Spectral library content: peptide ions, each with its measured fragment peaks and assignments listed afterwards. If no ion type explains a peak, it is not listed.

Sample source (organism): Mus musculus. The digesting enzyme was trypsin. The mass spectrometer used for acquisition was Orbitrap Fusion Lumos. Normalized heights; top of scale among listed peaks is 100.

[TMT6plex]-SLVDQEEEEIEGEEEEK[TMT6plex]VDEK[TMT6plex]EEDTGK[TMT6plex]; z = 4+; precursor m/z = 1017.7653
230.170, 100 (tag ion)
241.082, 15 (int. EE-H2O)
259.092, 15 (int. EE)
317.202, 17 (b1)
376.276, 37 (y1)
430.286, 25 (b2)
529.355, 28 (b3)
534.345, 40 (y3)
632.861, 11 (y7²⁺)
644.382, 50 (b4)
697.383, 36 (y8²⁺)
754.899, 9 (y9²⁺)
772.441, 19 (b5)
846.772, 11 (y16³⁺)
901.483, 19 (b6)
907.457, 9 (y6)
1013.513, 33 (y20³⁺)
1030.526, 16 (b7)
1159.566, 13 (b8)
1269.660, 10 (y16²⁺)
1288.614, 12 (b9)
Confidence: 0.99

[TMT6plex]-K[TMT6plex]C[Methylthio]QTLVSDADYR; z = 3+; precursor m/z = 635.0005
136.076, 7 (immonium Y)
158.092, 3 (y1-NH3)
175.119, 10 (y1)
230.170, 18 (tag ion)
294.217, 3 (b1²⁺)
321.156, 7 (y2-NH3)
338.182, 100 (y2)
432.745, 12 (b3²⁺)
483.269, 25 (b4²⁺)
524.246, 10 (y4)
539.811, 29 (b5²⁺)
589.345, 18 (b6²⁺)
632.861, 5 (b7²⁺)
681.368, 3 (b8-H2O²⁺)
690.375, 26 (b8²⁺)
725.893, 4 (b9²⁺)
726.304, 6 (y6)
774.897, 3 (b10-NH3²⁺)
783.406, 51 (b10²⁺)
825.372, 7 (y7)
938.457, 4 (y8)
1039.504, 3 (y9)
Confidence: 0.99

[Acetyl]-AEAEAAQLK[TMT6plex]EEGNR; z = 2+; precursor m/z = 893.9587
102.055, 20 (immonium E)
114.055, 37 (b1)
175.119, 34 (y1)
201.087, 26 (int. EA)
230.170, 51 (tag ion)
243.097, 75 (b2)
272.124, 15 (int. AEA)
314.135, 100 (b3)
330.129, 11 (int. EAE)
346.183, 61 (y3)
443.177, 88 (b4)
475.226, 49 (y4)
514.214, 58 (b5)
537.809, 17 (y7²⁺)
585.251, 22 (b6)
601.838, 15 (y8²⁺)
604.269, 20 (y5)
637.357, 29 (y9²⁺)
672.875, 80 (y10²⁺)
737.397, 23 (y11²⁺)
772.915, 92 (y12²⁺)
837.437, 25 (y13²⁺)
884.954, 54 (precursor-H2O²⁺)
944.498, 14 (y6-NH3)
961.526, 40 (y6)
1057.583, 13 (y7-NH3)
1074.609, 42 (y7)
1183.653, 16 (b9)
1185.643, 24 (y8-NH3)
1202.670, 32 (y8)
1256.677, 15 (y9-NH3)
1273.705, 43 (y9)
1312.692, 14 (b10)
1344.742, 45 (y10)
1441.734, 15 (b11)
1473.783, 20 (y11)
Confidence: 0.99